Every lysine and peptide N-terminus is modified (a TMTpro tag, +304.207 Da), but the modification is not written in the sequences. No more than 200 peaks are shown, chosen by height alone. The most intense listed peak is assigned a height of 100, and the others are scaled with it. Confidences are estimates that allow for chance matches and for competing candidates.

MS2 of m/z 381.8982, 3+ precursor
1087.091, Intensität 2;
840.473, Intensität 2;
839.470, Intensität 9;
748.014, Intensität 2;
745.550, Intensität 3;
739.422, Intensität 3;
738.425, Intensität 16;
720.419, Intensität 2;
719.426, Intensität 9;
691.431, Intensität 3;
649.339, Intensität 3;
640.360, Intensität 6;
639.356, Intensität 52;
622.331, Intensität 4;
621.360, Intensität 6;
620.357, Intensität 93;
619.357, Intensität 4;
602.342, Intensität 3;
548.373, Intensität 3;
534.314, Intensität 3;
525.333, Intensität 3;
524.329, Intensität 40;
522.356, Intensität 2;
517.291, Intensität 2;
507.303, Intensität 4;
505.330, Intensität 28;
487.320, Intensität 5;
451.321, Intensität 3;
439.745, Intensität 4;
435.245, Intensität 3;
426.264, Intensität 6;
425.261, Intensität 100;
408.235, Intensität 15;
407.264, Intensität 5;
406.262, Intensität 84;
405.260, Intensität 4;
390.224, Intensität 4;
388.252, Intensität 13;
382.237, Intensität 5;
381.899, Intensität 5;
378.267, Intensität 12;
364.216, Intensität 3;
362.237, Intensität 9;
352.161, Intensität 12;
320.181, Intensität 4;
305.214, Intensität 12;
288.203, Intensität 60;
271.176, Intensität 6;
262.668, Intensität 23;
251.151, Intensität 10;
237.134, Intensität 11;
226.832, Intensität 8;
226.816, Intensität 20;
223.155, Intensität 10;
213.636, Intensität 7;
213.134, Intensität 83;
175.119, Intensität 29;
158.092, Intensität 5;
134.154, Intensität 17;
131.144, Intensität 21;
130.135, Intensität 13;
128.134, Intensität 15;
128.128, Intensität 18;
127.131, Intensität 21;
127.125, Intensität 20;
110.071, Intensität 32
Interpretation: TVDVHIR - 99%
Mods: only the fixed ones
Calculated mass: 1142.6732 Da
Error: -0.4 ppm
Bonds covered: 6 of 6
Precursor neutral mass: 1142.673 Da
Order not fixed by the main ion series: none
Annotation: 175.119 (y1), 288.203 (y2), 425.261 (y3), 213.134 (y3++), 524.329 (y4), 262.668 (y4++), 639.356 (y5), 320.181 (y5++), 738.425 (y6), 406.262 (b1), 505.330 (b2), 620.357 (b3), 719.426 (b4), 158.092 (y1-NH3), 271.176 (y2-NH3), 408.235 (y3-NH3), 507.303 (y4-NH3), 622.331 (y5-NH3), 720.419 (y6-H2O), 487.320 (b2-H2O), 602.342 (b3-H2O), 378.267 (a1), 691.431 (a4), 381.899 (prec+++), 223.155 (internal-HI-CO), 237.134 (internal-VH), 251.151 (internal-HI), 352.161 (internal-DVH), 110.071 (imm(H)), 305.214 (intact tag), 127.125 (reporter), 127.131 (reporter), 128.128 (reporter), 128.134 (reporter), 130.135 (reporter), 131.144 (reporter), 134.154 (reporter), 213.636 (y3++ iso1), 407.264 (b1 iso1), 426.264 (y3 iso1), 525.333 (y4 iso1), 621.360 (b3 iso1), 640.360 (y5 iso1), 739.422 (y6 iso1)

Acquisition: The digestion used trypsin. The data come from Orbitrap Fusion Lumos.